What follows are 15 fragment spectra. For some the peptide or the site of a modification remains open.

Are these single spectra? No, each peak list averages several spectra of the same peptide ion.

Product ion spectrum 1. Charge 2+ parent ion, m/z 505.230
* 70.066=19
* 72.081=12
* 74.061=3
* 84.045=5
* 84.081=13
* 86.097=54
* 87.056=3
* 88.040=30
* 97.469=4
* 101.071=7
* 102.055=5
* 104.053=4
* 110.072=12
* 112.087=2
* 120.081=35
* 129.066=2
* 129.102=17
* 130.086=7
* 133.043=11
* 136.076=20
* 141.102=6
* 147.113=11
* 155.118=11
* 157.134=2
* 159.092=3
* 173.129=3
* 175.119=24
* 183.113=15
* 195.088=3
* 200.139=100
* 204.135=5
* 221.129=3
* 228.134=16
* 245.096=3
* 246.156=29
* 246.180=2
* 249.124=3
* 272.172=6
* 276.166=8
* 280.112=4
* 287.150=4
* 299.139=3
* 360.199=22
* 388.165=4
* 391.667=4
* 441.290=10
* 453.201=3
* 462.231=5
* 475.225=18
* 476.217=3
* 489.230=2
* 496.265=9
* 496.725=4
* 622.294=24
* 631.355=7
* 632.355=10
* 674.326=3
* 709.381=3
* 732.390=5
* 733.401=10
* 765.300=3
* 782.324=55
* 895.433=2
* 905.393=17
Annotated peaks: a2 200.139, y6 782.324, Imm-L/I 86.097, Imm-F 120.081, y2 246.156, y1 175.119, y5 622.294, y3 360.199, y4 475.225, b2 228.134, Imm-C(cam) 133.043, y6++ 391.667, b3 388.165, y6-NH3 765.300, a1 87.056, Imm-R-NH3 112.087
Best candidate: NIC(cam)FN(deam)NAR
Match confidence: 95%
Molecular formula: C41H64N14O14S

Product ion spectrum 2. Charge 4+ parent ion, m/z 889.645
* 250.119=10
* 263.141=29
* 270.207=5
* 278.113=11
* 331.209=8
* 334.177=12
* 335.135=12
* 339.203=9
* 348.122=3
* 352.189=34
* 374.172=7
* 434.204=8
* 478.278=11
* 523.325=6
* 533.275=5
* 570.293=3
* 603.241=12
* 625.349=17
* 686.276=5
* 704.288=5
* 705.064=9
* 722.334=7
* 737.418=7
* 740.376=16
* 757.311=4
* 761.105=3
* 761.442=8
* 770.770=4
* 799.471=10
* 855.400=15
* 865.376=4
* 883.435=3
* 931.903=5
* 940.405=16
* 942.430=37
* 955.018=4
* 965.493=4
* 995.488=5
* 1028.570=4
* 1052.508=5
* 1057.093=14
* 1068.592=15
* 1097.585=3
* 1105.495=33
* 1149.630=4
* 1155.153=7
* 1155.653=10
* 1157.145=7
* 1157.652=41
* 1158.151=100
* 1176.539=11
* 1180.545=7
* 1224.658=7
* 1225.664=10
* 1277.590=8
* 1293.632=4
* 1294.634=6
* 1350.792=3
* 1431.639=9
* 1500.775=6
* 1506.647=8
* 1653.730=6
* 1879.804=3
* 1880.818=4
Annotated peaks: y8 942.430, y9 1105.495, y5 625.349, y17++ 940.405, y6 740.376, y7 855.400, internal LGY 334.177, internal PEFGGD 603.241, y4 478.278, y10 1176.539, y13-H2O 1431.639, y11 1277.590, y14 1506.647, y3 331.209, internal PEF 374.172, y15 1653.730, y17-NH3++ 931.903, y17 13C 1880.818, b8-H2O 865.376, y17 1879.804, internal TDM 348.122
Best candidate: N(deam)YGVVYDALGYTDMLPEFGGDTAYSDDFFVGR
Match confidence: 90%
Molecular formula: C162H223N35O54S

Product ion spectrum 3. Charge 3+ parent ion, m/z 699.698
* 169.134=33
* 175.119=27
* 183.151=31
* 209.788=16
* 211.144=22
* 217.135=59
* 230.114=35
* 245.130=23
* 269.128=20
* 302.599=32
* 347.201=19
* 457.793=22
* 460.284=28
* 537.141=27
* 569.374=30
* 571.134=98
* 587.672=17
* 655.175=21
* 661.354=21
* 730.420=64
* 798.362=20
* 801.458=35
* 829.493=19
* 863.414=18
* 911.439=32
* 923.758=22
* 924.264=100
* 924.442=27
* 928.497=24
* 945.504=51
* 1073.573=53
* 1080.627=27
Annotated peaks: y7 730.420, y12 1073.573, y10 945.504, y8 801.458, b7 911.439, y4 460.284, y1 175.119, y10-NH3 928.497, b6 798.362, y3 347.201
Best candidate: MQFDYIIIGAGSAGNVLATR
Match confidence: 90%
Molecular formula: C93H149N25O28S

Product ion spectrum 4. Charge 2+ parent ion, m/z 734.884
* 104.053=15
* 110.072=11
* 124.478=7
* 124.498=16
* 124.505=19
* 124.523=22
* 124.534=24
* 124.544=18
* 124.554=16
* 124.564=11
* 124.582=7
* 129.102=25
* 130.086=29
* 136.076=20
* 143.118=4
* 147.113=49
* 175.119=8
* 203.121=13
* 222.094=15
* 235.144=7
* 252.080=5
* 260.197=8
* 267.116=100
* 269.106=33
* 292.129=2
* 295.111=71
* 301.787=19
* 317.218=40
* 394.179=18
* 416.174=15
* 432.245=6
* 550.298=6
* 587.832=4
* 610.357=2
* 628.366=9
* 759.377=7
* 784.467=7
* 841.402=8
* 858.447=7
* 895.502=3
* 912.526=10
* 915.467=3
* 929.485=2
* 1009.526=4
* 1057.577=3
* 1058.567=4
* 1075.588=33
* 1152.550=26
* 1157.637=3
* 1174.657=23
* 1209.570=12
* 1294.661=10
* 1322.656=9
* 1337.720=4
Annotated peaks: a2 267.116, b2 295.111, y1 147.113, y3 317.218, y9 1075.588, y1-NH3 130.086, b9 1152.550, y1-H2O 129.102, y10 1174.657, Imm-Y 136.076, b3 394.179, Imm-M 104.053, b10 1209.570, y8 912.526, a11 1294.661, b11 1322.656, y6 628.366, y2 260.197, b6 841.402, y7 784.467, y4 432.245, y11 1337.720, y9-NH3 1058.567, y10++ 587.832, y8-NH3 895.502, y9-H2O 1057.577, y10-NH3 1157.637, y6-H2O 610.357, internal YQ 292.129
Best candidate: MYVYQRPVDGLK
Match confidence: 99%
Molecular formula: C67H105N17O18S

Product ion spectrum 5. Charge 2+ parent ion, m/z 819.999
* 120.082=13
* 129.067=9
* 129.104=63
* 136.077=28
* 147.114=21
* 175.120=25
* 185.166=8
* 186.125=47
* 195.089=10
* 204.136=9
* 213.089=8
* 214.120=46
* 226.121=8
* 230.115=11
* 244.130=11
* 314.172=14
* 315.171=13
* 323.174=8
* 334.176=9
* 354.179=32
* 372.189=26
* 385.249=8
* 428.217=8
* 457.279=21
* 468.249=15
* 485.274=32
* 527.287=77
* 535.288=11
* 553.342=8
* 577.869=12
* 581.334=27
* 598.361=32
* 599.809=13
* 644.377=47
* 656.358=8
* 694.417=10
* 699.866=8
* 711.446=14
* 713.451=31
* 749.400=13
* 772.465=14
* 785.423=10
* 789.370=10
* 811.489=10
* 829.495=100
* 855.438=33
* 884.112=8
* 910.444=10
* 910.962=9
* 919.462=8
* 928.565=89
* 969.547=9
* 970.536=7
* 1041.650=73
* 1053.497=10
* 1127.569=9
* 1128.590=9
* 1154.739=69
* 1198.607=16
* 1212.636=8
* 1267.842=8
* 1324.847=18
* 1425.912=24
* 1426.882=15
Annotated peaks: y8 829.495, y9 928.565, y10 1041.650, y11 1154.739, y6 644.377, a2 186.125, b2 214.120, b5 485.274, b4-H2O 354.179, b6 598.361, y14++ 713.451, b6-NH3 581.334, b4 372.189, y1 175.120, y14 1425.912, a5 457.279, y13 1324.847, b5-NH3 468.249, y7 772.465, b7 711.446, b3 315.171, y11++ 577.869, precursor-NH3++ 811.489, b7-NH3 694.417, y12 1267.842, internal TGIL 385.249
Best candidate: NVTGILIVGKPTSALR
Match confidence: 99%
Molecular formula: C73H131N21O21

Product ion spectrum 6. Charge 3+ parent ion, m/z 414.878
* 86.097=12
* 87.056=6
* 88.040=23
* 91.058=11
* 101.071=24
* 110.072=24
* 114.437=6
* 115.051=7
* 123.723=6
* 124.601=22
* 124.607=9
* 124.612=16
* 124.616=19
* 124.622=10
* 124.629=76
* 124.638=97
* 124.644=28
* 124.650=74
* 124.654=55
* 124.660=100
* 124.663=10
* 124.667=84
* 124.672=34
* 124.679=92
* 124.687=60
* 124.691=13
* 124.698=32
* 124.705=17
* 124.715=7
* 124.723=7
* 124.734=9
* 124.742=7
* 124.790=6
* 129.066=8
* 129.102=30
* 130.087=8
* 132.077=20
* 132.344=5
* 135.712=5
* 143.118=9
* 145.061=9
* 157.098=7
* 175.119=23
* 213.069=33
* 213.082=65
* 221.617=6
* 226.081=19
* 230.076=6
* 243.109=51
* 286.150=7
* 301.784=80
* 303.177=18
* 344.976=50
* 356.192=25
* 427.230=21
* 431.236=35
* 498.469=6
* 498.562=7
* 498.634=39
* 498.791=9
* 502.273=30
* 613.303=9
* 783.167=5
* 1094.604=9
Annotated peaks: b2 243.109, y3 431.236, y4 502.273, b3 356.192, Imm-Q 101.071, y1 175.119, Imm-D 88.040, b4 427.230, b2-NH3 226.081, y2 303.177, Imm-L/I 86.097, y2-NH3 286.150, a1 87.056
Best candidate: NQLAADQAQQR
Match confidence: 99%
Molecular formula: C49H83N19O19

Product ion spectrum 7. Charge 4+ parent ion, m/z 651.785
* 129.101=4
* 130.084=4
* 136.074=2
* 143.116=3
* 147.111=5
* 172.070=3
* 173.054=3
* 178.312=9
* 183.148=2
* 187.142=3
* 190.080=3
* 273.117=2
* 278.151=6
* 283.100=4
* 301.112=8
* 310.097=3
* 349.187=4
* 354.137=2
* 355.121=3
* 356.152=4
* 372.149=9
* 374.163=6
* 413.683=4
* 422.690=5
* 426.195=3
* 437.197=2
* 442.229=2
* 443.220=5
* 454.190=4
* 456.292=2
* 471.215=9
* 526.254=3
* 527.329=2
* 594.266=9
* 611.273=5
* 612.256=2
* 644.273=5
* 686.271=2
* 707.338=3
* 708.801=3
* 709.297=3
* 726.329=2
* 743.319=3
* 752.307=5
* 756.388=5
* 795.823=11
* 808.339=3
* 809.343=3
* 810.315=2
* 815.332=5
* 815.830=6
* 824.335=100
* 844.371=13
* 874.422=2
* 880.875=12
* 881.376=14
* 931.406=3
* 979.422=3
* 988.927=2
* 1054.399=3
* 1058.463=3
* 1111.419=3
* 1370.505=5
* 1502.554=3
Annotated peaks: y15++ 824.335, y16++ 13C 881.376, b9 844.371, y16++ 880.875, y14++ 795.823, b5 471.215, b4 372.149, b3 301.112, y15-NH3++ 815.830, internal GTNT 374.163, y15-H2O++ 815.332, y13++ 752.307, b7-H2O 611.273, y11++ 644.273, a5 443.220, b3-H2O 283.100, b5-NH3 454.190, y12++ 13C 709.297, b8 743.319, y17++ 931.406, y18-H2O++ 979.422, b4-NH3 355.121, y12++ 708.801, b2 173.054, y20-H2O++ 1058.463, b8-NH3 726.329, b4-H2O 354.137, a3 273.117, b7-NH3 612.256
Best candidate: N(deam)GQAVGTNTIGSSEAC(cam)M(ox)LGGMAM(ox)KW
Match confidence: 30%
Alternative assignments: N(deam)GQAVGTNTIGSSEAC(cam)M(ox)LGGM(ox)AMKW (25%); N(deam)GQAVGTNTIGSSEAC(cam)MLGGM(ox)AM(ox)KW (25%)

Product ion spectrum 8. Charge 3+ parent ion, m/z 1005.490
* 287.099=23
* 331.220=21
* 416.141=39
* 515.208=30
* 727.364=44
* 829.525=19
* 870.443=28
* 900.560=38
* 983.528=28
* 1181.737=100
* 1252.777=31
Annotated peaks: y12 1181.737, b4 416.141, y9 900.560, y13 1252.777, b5 515.208, b3 287.099, y8 829.525
Best candidate: NGDEVIC(cam)FDPSYDSYAPAIALSGGIVKR
Match confidence: 90%
Molecular formula: C133H204N34O44S

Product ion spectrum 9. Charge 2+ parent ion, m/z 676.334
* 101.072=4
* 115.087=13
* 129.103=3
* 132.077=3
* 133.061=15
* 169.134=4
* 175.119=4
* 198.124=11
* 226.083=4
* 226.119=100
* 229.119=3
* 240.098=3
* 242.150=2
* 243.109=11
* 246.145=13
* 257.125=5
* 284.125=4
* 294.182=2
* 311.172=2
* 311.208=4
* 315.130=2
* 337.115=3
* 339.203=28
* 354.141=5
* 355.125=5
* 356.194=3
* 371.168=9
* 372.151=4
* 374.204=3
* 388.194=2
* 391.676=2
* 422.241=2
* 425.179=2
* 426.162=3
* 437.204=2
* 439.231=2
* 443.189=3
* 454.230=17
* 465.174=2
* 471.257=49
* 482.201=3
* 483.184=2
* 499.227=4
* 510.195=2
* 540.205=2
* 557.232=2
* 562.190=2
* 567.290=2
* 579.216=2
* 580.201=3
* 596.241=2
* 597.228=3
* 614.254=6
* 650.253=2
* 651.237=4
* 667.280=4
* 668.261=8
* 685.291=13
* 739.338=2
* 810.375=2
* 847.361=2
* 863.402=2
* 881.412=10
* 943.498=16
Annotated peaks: internal PQ 226.119, y4 471.257, internal PQI 339.203, y4-NH3 454.230, y1 133.061, y2 246.145, b6 685.291, internal PQ-CO 198.124, b2 243.109, b8 881.412, b3 371.168, b6-NH3 668.261, b5 614.254, b3-NH3 354.141, internal QQ 257.125, b4 499.227, b6-H2O 667.280, b2-NH3 226.083, internal DAP 284.125, internal QQD 372.151, Imm-Q 101.072, y3-H2O 356.194, b4-NH3 482.201, y2-NH3 229.119, internal QQDA 443.189, y3 374.204, b5-NH3 597.228, internal PVP 294.182, internal QDA 315.130, b8-H2O 863.402, b5-H2O 596.241, internal PVPQ 422.241, internal QI 242.150
Best candidate: NQQQDAPVPQIN
Match confidence: 99%
Molecular formula: C56H90N18O21

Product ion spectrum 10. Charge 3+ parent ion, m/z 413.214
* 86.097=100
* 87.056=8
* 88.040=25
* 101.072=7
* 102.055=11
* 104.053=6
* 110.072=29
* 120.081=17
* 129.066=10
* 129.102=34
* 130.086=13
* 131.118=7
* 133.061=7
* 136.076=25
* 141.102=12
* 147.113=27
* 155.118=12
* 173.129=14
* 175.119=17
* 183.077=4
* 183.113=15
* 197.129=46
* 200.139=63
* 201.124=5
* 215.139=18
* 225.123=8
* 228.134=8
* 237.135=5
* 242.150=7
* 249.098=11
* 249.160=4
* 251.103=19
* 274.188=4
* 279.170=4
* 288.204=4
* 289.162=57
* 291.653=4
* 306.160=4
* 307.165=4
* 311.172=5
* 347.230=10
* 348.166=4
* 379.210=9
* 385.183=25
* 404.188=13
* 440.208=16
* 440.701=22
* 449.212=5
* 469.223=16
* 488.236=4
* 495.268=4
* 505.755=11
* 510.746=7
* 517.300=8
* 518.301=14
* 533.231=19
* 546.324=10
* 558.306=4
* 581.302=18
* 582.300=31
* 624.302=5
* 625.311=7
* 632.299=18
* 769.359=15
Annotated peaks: Imm-L/I 86.097, a2 200.139, y2 289.162, Imm-H 110.072, y6++ 385.183, y7-NH3++ 440.701, y4 533.231, y5 632.299, y1 175.119, y7-H2O++ 440.208, y6 769.359, y3 404.188, y8++ 505.755, Imm-E 102.055, internal IQH 379.210, b2 228.134, a1 87.056, Imm-Q 101.072, internal IQ 242.150, y7++ 449.212, internal HV 237.135
Best candidate: NIIQHVEN(deam)NR
Match confidence: 95%
Molecular formula: C51H84N18O18

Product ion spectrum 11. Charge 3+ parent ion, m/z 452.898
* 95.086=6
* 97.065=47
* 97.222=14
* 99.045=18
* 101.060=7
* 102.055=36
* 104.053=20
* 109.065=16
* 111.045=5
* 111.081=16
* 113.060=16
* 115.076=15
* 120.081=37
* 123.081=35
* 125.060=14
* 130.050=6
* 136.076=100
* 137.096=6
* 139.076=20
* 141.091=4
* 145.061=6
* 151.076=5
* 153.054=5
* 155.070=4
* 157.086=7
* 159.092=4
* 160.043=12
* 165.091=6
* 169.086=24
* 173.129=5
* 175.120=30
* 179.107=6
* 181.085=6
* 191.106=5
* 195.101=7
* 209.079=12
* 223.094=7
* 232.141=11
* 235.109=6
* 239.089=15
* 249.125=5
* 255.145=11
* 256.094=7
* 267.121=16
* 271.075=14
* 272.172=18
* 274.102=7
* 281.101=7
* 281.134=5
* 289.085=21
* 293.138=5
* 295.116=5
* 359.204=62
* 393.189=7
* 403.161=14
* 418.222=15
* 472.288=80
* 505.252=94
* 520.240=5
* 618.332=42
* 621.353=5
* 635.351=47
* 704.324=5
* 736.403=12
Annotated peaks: Imm-Y 136.076, y4 472.288, y3 359.204, y5 635.351, Imm-F 120.081, y1 175.120, y2 272.172, b4-H2O 403.161, y6 736.403, y2-NH3 255.145, b3 274.102, b3-H2O 256.094, a2 145.061, b5 520.240, internal TF 249.125, b7-H2O 704.324
Best candidate: N(deam)GTFVTTYLSPR
Match confidence: 99%
Molecular formula: C61H93N15O20

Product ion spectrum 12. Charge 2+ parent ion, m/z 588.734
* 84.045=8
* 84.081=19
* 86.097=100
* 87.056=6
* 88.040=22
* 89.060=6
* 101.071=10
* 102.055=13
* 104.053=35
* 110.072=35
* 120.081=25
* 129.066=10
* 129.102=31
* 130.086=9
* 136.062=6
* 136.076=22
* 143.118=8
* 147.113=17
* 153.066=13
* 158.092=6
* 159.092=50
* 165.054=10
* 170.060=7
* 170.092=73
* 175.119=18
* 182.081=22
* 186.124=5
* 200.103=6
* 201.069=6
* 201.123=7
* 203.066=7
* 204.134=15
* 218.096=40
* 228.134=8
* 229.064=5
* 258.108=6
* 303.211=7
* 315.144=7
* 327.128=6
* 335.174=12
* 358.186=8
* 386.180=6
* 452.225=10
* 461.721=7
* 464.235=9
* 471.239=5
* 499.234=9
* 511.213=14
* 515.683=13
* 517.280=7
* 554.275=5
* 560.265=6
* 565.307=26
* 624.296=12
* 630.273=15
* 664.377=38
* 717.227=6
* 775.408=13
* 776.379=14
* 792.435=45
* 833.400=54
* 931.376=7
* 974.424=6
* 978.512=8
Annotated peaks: Imm-L/I 86.097, y9-H3PO4 833.400, a2 218.096, Imm-M 104.053, y1-H2O 129.102, Imm-K-NH3 84.081, y1 147.113, y2 204.134, y8-H3PO4 776.379, y3 335.174, y1-NH3 130.086, y5-H3PO4 517.280, y9 931.376, a1 87.056, b2-NH3 229.064, y2-H2O 186.124
Best candidate: NMGGMAS(ph)LMGK
Match confidence: 99%
Molecular formula: C43H78N13O17PS3

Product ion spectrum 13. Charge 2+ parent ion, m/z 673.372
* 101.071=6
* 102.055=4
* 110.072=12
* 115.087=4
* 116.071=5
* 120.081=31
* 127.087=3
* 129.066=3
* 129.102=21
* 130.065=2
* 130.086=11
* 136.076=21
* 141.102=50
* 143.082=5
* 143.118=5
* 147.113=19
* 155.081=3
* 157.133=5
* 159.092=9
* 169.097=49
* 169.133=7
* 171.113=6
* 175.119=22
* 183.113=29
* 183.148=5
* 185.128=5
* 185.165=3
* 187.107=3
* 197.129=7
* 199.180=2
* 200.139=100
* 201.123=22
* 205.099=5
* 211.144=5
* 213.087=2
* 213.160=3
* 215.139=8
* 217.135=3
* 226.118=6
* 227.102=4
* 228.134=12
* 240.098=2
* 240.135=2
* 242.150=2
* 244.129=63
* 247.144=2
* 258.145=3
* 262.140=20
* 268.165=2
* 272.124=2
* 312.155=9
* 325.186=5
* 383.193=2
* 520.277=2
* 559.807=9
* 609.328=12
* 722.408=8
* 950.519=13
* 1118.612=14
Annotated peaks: a2 200.139, y2-H2O 244.129, internal PA-CO 141.102, internal PA 169.097, Imm-F 120.081, y1-H2O 129.102, y2 262.140, y1 147.113, y10 1118.612, y8 950.519, y5 609.328, b2 228.134, y1-NH3 130.086, y10++ 559.807, internal IT 215.139, y6 722.408, internal IT-H2O 197.129, internal AL-CO 157.133, internal LP 211.144, internal LP-CO 183.148, internal AL 185.128, b3 325.186, internal FV 247.144
Best candidate: NLPALDITFVDK
Match confidence: 99%
Molecular formula: C62H100N14O19

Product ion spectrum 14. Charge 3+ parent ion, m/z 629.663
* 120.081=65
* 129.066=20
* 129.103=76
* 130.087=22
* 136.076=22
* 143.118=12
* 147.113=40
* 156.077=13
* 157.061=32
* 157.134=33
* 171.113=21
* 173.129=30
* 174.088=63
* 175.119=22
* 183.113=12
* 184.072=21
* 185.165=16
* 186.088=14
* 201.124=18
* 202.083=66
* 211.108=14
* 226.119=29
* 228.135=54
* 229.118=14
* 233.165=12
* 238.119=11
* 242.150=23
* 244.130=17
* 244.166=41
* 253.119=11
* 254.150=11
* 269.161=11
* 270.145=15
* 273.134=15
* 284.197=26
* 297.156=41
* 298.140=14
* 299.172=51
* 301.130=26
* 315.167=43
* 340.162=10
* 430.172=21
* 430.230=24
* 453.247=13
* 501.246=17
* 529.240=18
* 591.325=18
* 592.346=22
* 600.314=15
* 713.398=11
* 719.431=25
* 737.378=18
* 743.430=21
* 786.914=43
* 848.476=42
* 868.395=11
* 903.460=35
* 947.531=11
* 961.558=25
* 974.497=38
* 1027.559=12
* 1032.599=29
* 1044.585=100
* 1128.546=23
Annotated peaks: y10 1044.585, y1-H2O 129.103, b2 202.083, Imm-F 120.081, a2 174.088, internal IAN 299.172, b3 315.167, y14++ 786.914, b3-H2O 297.156, y1 147.113, internal GAI 242.150, y1-NH3 130.087, Imm-Y 136.076, y5 592.346, b2-H2O 184.072, internal EYH 430.172, y13++ 737.378, internal VEYH 529.240, y11++ 591.325, y2-NH3 244.130, internal PNGAIF 600.314, b3-NH3 298.140, internal PNGAI 453.247, y10-NH3 1027.559, y9 947.531, internal PNGA 340.162
Best candidate: NSIVEYHPNGAIFIANK
Match confidence: 99%
Molecular formula: C86H131N23O25

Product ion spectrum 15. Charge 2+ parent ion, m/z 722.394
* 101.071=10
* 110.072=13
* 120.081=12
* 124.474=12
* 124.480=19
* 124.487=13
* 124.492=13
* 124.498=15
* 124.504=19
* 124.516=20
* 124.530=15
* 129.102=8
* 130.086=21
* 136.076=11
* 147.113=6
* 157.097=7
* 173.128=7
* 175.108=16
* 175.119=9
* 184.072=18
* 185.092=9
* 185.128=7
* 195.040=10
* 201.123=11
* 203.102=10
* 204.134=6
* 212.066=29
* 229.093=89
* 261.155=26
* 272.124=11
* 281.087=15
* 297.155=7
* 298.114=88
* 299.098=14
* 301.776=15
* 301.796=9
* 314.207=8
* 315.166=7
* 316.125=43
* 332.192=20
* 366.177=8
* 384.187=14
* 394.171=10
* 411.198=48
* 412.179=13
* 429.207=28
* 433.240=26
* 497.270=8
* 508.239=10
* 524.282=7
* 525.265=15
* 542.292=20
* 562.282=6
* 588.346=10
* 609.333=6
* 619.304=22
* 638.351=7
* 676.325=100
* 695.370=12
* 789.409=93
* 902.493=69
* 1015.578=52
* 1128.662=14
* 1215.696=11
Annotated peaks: y8 676.325, y9 789.409, b2 229.093, b3-H2O 298.114, y10 902.493, y11 1015.578, b4-H2O 411.198, b3 316.125, b2-NH3 212.066, b4 429.207, y5 433.240, y3 261.155, y7 619.304, y1-NH3 130.086, b5 542.292, y4 332.192, b5-NH3 525.265, y12 1128.662, b3-NH3 299.098, b4-NH3 412.179, y13 1215.696, internal SL 201.123, internal SLL 314.207, y1-H2O 129.102, b5-H2O 524.282, y4-NH3 315.166, internal SL-CO 173.128, b6-NH3 638.351, y1 147.113, y6 562.282, y2 204.134
Best candidate: NNSLLIIGGETAGGK
Match confidence: 99%
Molecular formula: C61H106N18O22

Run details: In terms of species, the sample is from Escherichia coli. Fragment ions were generated by HCD.